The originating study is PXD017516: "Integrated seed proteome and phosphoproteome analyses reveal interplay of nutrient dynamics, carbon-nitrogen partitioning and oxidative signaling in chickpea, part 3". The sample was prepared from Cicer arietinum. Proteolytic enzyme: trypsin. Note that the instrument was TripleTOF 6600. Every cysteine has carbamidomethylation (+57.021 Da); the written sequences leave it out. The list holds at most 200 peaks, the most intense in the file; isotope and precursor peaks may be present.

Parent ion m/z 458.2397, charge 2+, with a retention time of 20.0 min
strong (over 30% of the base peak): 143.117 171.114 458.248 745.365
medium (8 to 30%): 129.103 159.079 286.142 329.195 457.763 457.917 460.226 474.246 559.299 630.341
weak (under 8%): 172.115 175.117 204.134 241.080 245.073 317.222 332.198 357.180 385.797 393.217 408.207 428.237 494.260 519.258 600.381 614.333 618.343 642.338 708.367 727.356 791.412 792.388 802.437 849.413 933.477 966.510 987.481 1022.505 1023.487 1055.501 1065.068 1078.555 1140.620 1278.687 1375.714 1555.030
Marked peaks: y1+ = 175.117, y3+ = 329.195, y4+ = 460.226, y5+ = 559.299, y6+ = 630.341, y7+ = 745.365, b2+ = 171.114, b3+ = 286.142, b4+ = 357.180, y7-H2O+ = 727.356, a2+ = 143.117
Proposed peptide: AVDAVMGPR
ID confidence: 0.99
PTMs: none
Molecular formula: C38H66N12O12S
Error: +0.5 ppm
Share of listed intensity explained: 54%
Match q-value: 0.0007
From protein: Coiled-coil-helix-coiled-coil-helix domain-containing protein 10, mitochondrial (LOC101488541, A0A1S2YHF3)
Protein's organism: Cicer arietinum
Measured neutral mass: 914.465 Da
Residues whose order the peaks leave open: A1-V2, G7-P8